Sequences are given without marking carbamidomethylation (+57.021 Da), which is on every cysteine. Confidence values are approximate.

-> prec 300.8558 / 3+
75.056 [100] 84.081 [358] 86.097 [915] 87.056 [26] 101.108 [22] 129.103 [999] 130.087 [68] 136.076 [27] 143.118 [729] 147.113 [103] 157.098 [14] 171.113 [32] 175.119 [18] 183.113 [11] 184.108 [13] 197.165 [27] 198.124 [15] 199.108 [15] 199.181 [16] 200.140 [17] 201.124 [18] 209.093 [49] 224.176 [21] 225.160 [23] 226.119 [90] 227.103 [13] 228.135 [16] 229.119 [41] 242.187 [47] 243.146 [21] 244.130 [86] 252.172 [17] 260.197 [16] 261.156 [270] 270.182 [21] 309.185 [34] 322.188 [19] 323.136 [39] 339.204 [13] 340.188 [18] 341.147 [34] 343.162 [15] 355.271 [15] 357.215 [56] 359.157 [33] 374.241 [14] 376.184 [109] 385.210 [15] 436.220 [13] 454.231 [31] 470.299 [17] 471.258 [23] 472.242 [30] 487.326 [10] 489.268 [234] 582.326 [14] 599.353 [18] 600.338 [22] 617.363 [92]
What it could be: {"(+42.01)-KLKLN(+0.98)NK": 0.98}
Modifications: acetylation on the N-terminus and deamidation on N5; Formula: C40H73N11O12; Precursor error: +1.7 ppm; Bond coverage: 6 of 6; Neutral mass: 899.546 Da
Fragment matches:
75.056 [100][n/a] 84.081 [358][K-NH3 immonium] 86.097 [915][L/I immonium] 87.056 [26][N immonium] 101.108 [22][K immonium] 129.103 [999][y1-H2O] 130.087 [68][y1-NH3] 136.076 [27][n/a] 143.118 [729][a1] 147.113 [103][y1] 157.098 [14][n/a] 171.113 [32][b1] 175.119 [18][n/a] 183.113 [11][n/a] 184.108 [13][n/a] 197.165 [27][n/a] 198.124 [15][n/a] 199.108 [15][n/a] 199.181 [16][n/a] 200.140 [17][n/a] 201.124 [18][int LN(+0.98)-CO] 209.093 [49][n/a] 224.176 [21][n/a] 225.160 [23][n/a] 226.119 [90][n/a] 227.103 [13][n/a] 228.135 [16][n/a] 229.119 [41][int LN(+0.98)] 242.187 [47][int LK] 243.146 [21][y2-H2O] 244.130 [86][y2-NH3] 252.172 [17][n/a] 260.197 [16][n/a] 261.156 [270][y2] 270.182 [21][n/a] 309.185 [34][y5++] 322.188 [19][n/a] 323.136 [39][n/a] 339.204 [13][n/a] 340.188 [18][n/a] 341.147 [34][n/a] 343.162 [15][int LN(+0.98)N] 355.271 [15][int LKL] 357.215 [56][y6-NH3++] 359.157 [33][y3-NH3] 374.241 [14][n/a] 376.184 [109][y3] 385.210 [15][n/a] 436.220 [13][n/a] 454.231 [31][n/a] 470.299 [17][int LKLN(+0.98)] 471.258 [23][y4-H2O] 472.242 [30][y4-NH3] 487.326 [10][n/a] 489.268 [234][y4] 582.326 [14][n/a] 599.353 [18][n/a] 600.338 [22][y5-NH3] 617.363 [92][y5]

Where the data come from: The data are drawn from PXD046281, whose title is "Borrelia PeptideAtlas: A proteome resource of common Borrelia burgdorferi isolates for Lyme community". The biological source of the sample is Borreliella burgdorferi. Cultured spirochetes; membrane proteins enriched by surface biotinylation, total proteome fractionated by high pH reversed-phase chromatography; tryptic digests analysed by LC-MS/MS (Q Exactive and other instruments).